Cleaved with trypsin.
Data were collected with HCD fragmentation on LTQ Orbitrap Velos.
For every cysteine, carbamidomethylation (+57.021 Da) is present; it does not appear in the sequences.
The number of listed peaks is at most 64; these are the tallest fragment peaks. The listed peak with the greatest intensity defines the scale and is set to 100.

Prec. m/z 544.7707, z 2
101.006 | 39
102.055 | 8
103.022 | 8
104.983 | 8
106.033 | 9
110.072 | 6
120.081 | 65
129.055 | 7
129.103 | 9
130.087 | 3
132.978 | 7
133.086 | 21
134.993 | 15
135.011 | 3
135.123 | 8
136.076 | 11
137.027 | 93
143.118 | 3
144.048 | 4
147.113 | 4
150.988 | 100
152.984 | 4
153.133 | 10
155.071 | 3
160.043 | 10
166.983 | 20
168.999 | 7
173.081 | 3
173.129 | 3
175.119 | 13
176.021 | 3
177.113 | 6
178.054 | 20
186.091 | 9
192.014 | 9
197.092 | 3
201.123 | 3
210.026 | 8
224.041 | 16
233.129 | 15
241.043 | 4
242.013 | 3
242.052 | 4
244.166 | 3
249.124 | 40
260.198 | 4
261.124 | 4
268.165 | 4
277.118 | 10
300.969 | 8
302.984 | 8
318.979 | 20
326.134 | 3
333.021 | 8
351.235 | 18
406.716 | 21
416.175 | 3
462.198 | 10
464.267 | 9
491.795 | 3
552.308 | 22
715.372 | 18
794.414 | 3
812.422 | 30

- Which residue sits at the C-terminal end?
  The residue is lysine (K).

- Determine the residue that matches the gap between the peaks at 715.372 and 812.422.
  The interval measures 97.050 and matches proline (P), residue mass 97.053.

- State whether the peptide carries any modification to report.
  Yes. To report: a heavy SILAC label on K9.

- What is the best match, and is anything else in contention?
  1) FEPYSNPTK[Label:13C(6)] (99%)

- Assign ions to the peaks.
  [(102.055, "imm. E"), (120.081, "imm. F"), (135.123, "y1-H2O"), (136.076, "imm. Y"), (153.133, "y1"), (249.124, "a2"), (277.118, "b2"), (351.235, "y3"), (406.716, "y7 2+"), (462.198, "int(PYSN)"), (552.308, "y5"), (715.372, "y6"), (794.414, "y7-H2O"), (812.422, "y7")]

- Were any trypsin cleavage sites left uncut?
  None present.

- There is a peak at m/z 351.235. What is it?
  The peak at m/z 351.235 is the ion y3, which here means the last 3 residues (PTK), charge 1+.

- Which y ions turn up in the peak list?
  y1, y3, y5, y6 and y7.

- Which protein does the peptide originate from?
  Heterogeneous nuclear ribonucleoprotein M (Hnrnpm, Q9D0E1), residues 60 to 68.